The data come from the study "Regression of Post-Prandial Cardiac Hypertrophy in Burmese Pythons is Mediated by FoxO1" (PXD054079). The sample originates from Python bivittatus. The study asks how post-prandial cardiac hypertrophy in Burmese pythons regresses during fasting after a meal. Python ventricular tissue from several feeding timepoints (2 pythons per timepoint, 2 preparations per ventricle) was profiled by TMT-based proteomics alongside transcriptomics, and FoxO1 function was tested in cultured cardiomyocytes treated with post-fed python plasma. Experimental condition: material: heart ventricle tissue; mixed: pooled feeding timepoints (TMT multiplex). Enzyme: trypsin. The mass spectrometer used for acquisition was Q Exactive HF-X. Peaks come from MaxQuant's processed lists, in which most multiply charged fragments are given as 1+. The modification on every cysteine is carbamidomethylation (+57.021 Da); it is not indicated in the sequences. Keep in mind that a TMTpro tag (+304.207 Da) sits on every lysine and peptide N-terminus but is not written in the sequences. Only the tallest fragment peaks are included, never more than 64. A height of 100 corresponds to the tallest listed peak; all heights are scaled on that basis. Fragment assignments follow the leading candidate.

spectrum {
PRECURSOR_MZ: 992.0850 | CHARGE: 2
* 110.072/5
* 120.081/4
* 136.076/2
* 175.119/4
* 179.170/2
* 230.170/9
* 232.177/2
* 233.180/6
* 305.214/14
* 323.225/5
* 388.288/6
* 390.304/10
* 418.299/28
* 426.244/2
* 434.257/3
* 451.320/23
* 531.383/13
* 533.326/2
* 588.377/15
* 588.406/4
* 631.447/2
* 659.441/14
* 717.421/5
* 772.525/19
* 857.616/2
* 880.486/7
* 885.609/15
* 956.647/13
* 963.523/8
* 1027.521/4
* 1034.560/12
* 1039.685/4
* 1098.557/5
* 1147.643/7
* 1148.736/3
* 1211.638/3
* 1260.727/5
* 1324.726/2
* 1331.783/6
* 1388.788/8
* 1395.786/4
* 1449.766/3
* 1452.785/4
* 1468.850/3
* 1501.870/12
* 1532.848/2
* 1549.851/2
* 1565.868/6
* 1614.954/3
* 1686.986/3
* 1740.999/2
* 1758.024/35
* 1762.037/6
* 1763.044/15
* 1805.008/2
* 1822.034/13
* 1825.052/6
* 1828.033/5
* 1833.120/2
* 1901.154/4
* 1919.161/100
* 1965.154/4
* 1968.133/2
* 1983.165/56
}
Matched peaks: y1+ +K 451.32 | y2+ +H 588.38 | y3+ +E 717.42 | y4+ +Y 880.49 | y5+ +M[Oxidation] 1027.52 | y6+ +A 1098.56 | y7+ +I 1211.64 | y8+ +L 1324.73 | y10+ +GA 1452.79 | y11+ +L 1565.87 | b1+ +I 418.30 | b2+ +L 531.38 | b3+ +G 588.41 | b4+ +A 659.44 | b5+ +L 772.53 | b6+ +I 885.61 | b7+ +A 956.65 | b10+ +M[Oxidation]YE 1395.79 | b11+ +H 1532.85 | y5-CH4SO+ 963.52 | y6-CH4SO+ 1034.56 | y7-CH4SO+ 1147.64 | y8-CH4SO+ 1260.73 | y10-CH4SO+ 1388.79 | y11-CH4SO+ 1501.87 | b8-CH4SO+ 1039.69 | b10-CH4SO+ 1331.78 | b11-CH4SO+ 1468.85 | a1+ 390.30 | a4+ 631.45 | a6+ 857.62 | prec+ 1983.17 | imm(H) 110.07 | imm(Y) 136.08 | whole tag 305.21
Possible sequences:
1) ILGALIAM[Oxidation]YEHK	0.99
Formula: C79[13C]14H153N17[15N]4O23S | Calculated monoisotopic mass: 1982.1520 Da | Precursor error: +1.7 ppm | Intensity explained: 57% | Bonds covered: 11 of 11 | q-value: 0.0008 | Protein's organism: Python bivittatus | Precursor neutral mass: 1982.155 Da | Cleavage: one end was not made by the enzyme | Order not shown by the fragments: none